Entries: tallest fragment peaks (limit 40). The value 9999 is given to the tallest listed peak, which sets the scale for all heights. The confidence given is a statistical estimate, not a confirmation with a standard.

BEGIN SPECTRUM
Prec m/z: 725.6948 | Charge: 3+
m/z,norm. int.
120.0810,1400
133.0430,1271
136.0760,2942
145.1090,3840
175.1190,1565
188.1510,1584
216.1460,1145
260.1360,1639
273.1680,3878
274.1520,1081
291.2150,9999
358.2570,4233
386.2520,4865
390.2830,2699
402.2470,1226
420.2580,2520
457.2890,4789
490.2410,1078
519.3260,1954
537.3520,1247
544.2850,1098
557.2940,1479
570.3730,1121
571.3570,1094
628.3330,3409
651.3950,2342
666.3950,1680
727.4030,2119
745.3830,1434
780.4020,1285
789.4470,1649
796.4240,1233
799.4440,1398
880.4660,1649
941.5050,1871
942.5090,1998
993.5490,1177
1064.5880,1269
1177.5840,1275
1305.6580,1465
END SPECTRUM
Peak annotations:
y1	291.2150
y2	420.2580
y3	519.3260
y4	666.3950
b4	557.2940
b5	628.3330
b6	727.4030
y2-H2O	402.2470
Imm-F	120.0810
Imm-C(cam)	133.0430
Imm-Y	136.0760
intact tag	145.1090
Call: (itraq4)-HFAGAVC(cam)YETTQFVEK(itraq4)
Conf.: 0.90
Precursor mass error: -3.9 ppm | Matched intensity: 39% | Cleavages seen: 7 of 15 | Taxon: Mus musculus

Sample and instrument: The sample originates from Mus musculus. The sample: material: sperm; itraq mix: Cmtm4 knockout and wild type. Peptides were generated by digestion with trypsin. Analysis was carried out on Q Exactive.